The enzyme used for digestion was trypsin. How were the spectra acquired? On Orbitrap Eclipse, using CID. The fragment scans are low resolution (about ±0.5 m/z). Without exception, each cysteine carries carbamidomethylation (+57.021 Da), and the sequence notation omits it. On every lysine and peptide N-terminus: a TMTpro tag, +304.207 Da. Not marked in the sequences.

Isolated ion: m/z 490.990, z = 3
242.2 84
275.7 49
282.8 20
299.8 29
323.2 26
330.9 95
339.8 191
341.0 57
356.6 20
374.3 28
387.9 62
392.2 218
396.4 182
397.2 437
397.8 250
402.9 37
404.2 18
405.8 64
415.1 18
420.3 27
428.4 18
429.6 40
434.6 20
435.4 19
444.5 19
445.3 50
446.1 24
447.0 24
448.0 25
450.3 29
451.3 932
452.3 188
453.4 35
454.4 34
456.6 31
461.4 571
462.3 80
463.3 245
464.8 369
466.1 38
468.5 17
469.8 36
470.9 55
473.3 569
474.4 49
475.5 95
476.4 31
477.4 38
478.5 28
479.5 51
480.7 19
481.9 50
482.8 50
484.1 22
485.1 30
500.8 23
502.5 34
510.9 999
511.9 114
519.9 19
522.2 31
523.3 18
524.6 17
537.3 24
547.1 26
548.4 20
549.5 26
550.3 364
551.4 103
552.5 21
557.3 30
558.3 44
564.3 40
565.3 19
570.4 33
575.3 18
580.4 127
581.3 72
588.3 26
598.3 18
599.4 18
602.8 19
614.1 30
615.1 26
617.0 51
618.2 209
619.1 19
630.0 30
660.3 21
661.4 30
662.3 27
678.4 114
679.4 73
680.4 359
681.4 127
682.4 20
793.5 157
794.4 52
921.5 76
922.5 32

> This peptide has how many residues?
A total of 7 residues.

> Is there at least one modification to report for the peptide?
No, none to report.

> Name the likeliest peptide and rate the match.
* YIVIQVK | 0.99

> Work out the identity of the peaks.
b6²⁺ = 510.9; y1 = 451.3; b5²⁺ = 461.4; b4²⁺ = 397.2; y2 = 550.3; b3 = 680.4; y3²⁺ = 339.8; y1 13C = 452.3; y4²⁺ = 396.4; b4 = 793.5; b3 13C = 681.4; y3 = 678.4; y2 13C = 551.4; b5 = 921.5; b4 13C = 794.4; b5 13C = 922.5; y3-NH3 = 661.4

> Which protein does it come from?
Ral GTPase-activating protein subunit alpha-1 (RALGAPA1, Q6GYQ0), residues 217 to 223.

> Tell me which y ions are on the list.
y1, y2, y3 and y4.